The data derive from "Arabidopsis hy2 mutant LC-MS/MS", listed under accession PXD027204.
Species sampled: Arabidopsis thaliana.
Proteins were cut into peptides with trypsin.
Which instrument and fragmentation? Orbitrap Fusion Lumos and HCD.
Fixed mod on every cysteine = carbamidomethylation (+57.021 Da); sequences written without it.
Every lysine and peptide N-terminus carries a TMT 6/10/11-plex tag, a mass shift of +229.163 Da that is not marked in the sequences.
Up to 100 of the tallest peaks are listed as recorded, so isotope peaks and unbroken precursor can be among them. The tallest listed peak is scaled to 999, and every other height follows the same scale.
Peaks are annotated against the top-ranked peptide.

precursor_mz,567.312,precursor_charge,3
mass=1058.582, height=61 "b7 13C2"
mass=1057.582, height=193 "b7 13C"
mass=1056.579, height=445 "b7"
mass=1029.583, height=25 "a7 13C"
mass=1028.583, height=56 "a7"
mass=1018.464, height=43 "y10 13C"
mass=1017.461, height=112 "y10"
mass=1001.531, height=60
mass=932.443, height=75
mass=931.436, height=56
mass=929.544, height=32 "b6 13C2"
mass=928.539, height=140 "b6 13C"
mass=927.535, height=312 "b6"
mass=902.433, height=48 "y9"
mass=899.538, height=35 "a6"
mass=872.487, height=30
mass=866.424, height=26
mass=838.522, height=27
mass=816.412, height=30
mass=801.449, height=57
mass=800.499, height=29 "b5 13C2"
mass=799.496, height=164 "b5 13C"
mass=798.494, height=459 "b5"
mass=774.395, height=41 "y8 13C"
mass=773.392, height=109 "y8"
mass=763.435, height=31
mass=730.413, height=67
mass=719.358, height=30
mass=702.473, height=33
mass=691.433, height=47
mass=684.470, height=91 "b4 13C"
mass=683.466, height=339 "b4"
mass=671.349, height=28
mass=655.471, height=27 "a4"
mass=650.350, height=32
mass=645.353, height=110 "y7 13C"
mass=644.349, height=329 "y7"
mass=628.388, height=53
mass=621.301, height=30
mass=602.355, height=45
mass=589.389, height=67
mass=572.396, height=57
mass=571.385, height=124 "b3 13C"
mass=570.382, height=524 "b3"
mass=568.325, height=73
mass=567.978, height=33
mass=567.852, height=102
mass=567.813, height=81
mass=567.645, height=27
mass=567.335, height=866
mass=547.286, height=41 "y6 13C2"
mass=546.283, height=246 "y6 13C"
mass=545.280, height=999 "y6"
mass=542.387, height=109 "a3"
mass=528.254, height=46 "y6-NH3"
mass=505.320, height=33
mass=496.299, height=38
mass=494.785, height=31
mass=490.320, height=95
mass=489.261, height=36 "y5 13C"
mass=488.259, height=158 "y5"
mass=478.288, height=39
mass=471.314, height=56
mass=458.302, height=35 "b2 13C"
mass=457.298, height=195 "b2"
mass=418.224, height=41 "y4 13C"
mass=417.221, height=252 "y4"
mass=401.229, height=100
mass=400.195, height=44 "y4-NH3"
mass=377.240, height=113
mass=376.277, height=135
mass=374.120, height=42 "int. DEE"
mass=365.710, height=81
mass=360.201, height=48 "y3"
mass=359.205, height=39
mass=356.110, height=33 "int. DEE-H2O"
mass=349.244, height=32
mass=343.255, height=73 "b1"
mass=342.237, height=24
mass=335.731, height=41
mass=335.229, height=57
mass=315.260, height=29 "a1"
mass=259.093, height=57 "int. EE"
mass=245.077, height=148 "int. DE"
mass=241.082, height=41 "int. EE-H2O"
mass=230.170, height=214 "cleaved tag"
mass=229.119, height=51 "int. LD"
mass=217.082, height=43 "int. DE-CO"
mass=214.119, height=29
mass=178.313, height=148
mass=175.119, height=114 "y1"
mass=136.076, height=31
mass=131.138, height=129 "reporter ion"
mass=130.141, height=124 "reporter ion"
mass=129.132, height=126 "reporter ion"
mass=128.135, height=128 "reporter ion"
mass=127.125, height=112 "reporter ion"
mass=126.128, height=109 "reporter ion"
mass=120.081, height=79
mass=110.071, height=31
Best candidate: INLLDEEVGAGGQR (prob. 99%)
PTMs: only the fixed ones
Formula: C69[13C]4H123N20[15N]O25
Bond coverage: 12 of 13
Precursor neutral mass: 1698.914 Da
Order taken from the database: G12-Q13